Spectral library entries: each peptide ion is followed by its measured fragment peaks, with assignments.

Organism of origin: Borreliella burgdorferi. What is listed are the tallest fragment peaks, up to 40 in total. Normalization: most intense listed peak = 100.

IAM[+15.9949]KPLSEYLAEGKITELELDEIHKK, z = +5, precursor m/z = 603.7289
<peaks>
129.102: 82 = y1-H2O
136.076: 77 = Imm-Y
138.055: 23
157.134: 46 = a2
183.149: 21
185.129: 34 = b2
186.124: 24 = internal-GK
243.134: 75 = internal-EL
266.162: 23 = internal-HK
275.208: 23 = y2
276.138: 21 = internal-M[+15.9949]K
356.219: 51 = internal-LEL
357.222: 80
412.268: 39 = y3
441.757: 28 = y7 2+
470.306: 25
618.339: 29 = y16 3+
654.394: 37 = y5
677.866: 22 = y11 2+
710.390: 23
726.139: 24
726.390: 29
726.640: 35
729.379: 22
734.408: 23 = y12 2+
769.422: 100 = y6
773.388: 22
826.966: 33 = y14 2+
842.463: 25
852.459: 34 = y22 3+
882.502: 78 = y7
886.471: 36 = b8
891.487: 35 = y15 2+
927.005: 81 = y16 2+
936.451: 29
983.547: 29 = y17 2+
1011.546: 60 = y8
1049.535: 40 = b9
1124.630: 30 = y9
1354.720: 42 = y11
</peaks>
Match probability: 99%